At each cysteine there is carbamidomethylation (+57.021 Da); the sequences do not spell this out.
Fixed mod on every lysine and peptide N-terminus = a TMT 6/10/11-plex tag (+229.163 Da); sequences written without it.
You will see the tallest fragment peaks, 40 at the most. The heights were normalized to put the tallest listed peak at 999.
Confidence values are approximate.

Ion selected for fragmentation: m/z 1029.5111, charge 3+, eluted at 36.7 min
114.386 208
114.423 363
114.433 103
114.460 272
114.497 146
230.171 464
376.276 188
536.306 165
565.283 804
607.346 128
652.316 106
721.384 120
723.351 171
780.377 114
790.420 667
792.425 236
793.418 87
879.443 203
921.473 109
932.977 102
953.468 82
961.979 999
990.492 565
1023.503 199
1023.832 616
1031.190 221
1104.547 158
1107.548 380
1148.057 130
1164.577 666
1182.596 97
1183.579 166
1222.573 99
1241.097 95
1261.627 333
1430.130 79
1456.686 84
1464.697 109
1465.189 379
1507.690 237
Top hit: GYDSAGVGLDGGNDKDWEANACK [confident]
Monoisotopic mass: 3085.5020 Da; Mass error: +3.1 ppm; Explained intensity: 79%; Organism: Rattus norvegicus
Fragment matches:
376.276: y1
536.306: y2
607.346: y3
721.384: y4
792.425: y5
921.473: y6
1107.548: y7
1222.573: y8
790.420: y9^2
961.979: y13^2
1104.547: y16^2
1182.596: y18^2
1261.627: y20^2
565.283: b3
652.316: b4
723.351: b5
780.377: b6
879.443: b7
1164.577: b10
1507.690: b14
932.977: b15^2
990.492: b16^2
1148.057: b18^2
1183.579: b19^2
953.468: y13-NH3^2
1023.503: parent-H2O^3
1023.832: parent-NH3^3
230.171: intact tag

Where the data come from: Sample organism: Rattus norvegicus. Conditions of this sample: material: adenohypophysis; multiplexed conditions: negative control and GnRH (gonadorelin) treated. Proteins were subjected to digestion with trypsin. Setup: Q Exactive HF, HCD.